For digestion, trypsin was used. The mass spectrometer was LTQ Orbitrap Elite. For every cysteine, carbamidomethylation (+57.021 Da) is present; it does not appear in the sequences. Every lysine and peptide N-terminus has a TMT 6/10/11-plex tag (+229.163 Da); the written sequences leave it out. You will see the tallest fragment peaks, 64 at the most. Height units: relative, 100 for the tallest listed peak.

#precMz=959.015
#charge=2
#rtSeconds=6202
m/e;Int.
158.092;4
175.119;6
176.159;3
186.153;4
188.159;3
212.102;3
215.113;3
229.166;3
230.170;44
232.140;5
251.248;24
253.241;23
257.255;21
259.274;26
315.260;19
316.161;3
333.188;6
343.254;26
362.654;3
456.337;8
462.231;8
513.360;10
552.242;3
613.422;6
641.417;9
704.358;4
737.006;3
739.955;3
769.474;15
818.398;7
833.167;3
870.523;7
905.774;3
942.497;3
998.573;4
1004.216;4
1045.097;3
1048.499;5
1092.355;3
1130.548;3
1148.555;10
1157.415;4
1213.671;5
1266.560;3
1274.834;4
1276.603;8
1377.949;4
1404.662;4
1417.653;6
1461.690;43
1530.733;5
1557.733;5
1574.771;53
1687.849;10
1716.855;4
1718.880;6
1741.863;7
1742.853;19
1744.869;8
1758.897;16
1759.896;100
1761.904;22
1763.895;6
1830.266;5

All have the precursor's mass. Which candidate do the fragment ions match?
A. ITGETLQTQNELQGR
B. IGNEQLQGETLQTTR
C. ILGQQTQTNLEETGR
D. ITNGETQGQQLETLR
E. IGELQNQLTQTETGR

C, that is, ILGQQTQTNLEETGR. Matched b and y ion counts: 4 for A, 3 for B, 19 for C, 3 for D and 6 for E.

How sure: very strong
Interpreted peaks: y1-17 at 158.092, y1 at 175.119, y2-17 at 215.113, intact tag at 230.170, y2 at 232.140, a1 at 315.260, y3-17 at 316.161, y3 at 333.188, b1 at 343.254, b2 at 456.337, y4 at 462.231, b3 at 513.360, a4 at 613.422, b4 at 641.417, y6 at 704.358, b5 at 769.474, y7 at 818.398, b6 at 870.523, b7 at 998.573, y10-18 at 1130.548, y10 at 1148.555, b9 at 1213.671, y11 at 1276.603, y12 at 1404.662, y13 at 1461.690, y14-17 at 1557.733, y14 at 1574.771